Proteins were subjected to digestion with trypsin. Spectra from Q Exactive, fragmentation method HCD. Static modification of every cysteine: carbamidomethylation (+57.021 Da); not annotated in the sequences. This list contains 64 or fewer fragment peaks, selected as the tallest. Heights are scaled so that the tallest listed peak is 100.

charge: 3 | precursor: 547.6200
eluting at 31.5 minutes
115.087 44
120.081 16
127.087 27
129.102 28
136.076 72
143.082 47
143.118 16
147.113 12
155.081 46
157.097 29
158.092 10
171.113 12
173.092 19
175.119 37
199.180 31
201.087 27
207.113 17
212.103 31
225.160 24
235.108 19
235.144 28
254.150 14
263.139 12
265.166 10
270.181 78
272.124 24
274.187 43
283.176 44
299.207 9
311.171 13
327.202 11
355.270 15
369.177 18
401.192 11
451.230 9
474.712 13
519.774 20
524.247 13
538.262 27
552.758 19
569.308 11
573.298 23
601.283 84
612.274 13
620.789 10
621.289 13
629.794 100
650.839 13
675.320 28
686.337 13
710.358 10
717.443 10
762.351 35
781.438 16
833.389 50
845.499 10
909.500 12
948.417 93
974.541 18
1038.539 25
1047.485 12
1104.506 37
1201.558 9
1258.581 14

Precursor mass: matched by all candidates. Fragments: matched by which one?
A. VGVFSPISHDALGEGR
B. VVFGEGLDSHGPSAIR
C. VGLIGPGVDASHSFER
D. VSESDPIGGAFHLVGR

Option C, VGLIGPGVDASHSFER.

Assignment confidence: near certain
Interpreted peaks:
120.081: imm F
127.087: int. GP-CO
129.102: a2
143.118: int. GL-CO
155.081: int. GP
157.097: b2
158.092: y1-NH3
171.113: int. GL
175.119: y1
207.113: int. SF-CO
212.103: int. GPG
235.108: int. SF
254.150: int. PGV
270.181: b3
311.171: int. GPGV
369.177: int. PGVD
451.230: y3
474.712: y8++
524.247: y9++
538.262: y4
552.758: y10++
601.283: y11++
620.789: y12-H2O++
621.289: y12-H2O++ isotope
629.794: y12++
675.320: y5
686.337: y13++
762.351: y6
833.389: y7
948.417: y8
1047.485: y9
1104.506: y10
1201.558: y11
1258.581: y12
Probably co-isolated: AAEAYVEQFM(+15.99)ALRK (3+), giving b2 143.082, y1 147.113, b3 272.124, y6 781.438, y7 909.500, y8 1038.539